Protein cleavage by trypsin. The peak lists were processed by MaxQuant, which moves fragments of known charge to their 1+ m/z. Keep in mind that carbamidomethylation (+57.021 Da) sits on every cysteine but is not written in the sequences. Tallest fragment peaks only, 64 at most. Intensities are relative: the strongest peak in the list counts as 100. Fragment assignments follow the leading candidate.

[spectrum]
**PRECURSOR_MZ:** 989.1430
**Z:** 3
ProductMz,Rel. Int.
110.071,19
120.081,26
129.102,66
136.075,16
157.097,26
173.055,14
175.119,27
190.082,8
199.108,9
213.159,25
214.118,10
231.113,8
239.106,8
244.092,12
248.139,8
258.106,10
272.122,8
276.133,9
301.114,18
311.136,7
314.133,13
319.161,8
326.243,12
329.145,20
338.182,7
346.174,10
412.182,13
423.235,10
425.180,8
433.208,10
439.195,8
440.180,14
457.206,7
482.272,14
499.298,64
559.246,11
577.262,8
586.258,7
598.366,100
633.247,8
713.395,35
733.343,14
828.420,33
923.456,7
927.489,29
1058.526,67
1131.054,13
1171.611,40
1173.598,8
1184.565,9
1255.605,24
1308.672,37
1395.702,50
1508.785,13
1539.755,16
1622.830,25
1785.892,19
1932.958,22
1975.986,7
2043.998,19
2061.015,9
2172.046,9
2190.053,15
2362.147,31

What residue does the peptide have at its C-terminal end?
R, that is, arginine.

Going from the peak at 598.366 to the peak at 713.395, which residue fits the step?
The observed gap, 115.029, agrees with the residue mass of aspartate (D), 115.027.

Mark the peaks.
110.071 [immonium H]; 120.081 [immonium F]; 129.102 [a2]; 136.075 [immonium Y]; 157.097 [b2]; 173.055 [int. GD]; 175.119 [y1]; 214.118 [b3]; 244.092 [int. DQ]; 248.139 [int. QF-CO]; 258.106 [int. EQ]; 272.122 [int. VGD]; 276.133 [int. QF]; 301.114 [int. GDQ]; 311.136 [b4-H2O]; 329.145 [b4]; 338.182 [int. LSH]; 425.180 [int. FYN]; 439.195 [b5-H2O]; 440.180 [b5-NH3]; 457.206 [b5]; 482.272 [y4-NH3]; 499.298 [y4]; 586.258 [b6-H2O]; 598.366 [y5]; 713.395 [y6]; 828.420 [y7]; 927.489 [y8]; 1058.526 [y9]; 1131.054 [y19²⁺]; 1171.611 [y10]; 1308.672 [y11]; 1395.702 [y12]; 1508.785 [y13]; 1622.830 [y14]; 1785.892 [y15]; 1932.958 [y16]; 2043.998 [y17-NH3]; 2061.015 [y17]; 2172.046 [y18-H2O]; 2190.053 [y18]; 2362.147 [y20]

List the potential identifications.
GVGDQFTAEQFYNLSHLMVDDVPQVR 99%

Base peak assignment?
Peak at m/z 598.366, assigned y5: the last 5 residues (VPQVR), charge 1+.

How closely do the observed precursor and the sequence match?
Expected m/z 989.1431; deviation -0.1 ppm.

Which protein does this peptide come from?
Sister chromatid cohesion protein PDS5 homolog B isoform X1 (LOC118277747, A0A9R0ER79, Spodoptera frugiperda), residues 891 to 916; it is shared, with other genes numbering 1.

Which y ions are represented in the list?
y1, y4, y5, y6, y7, y8, y9, y10, y11, y12, y13, y14, y15, y16, y17, y18, y19 and y20.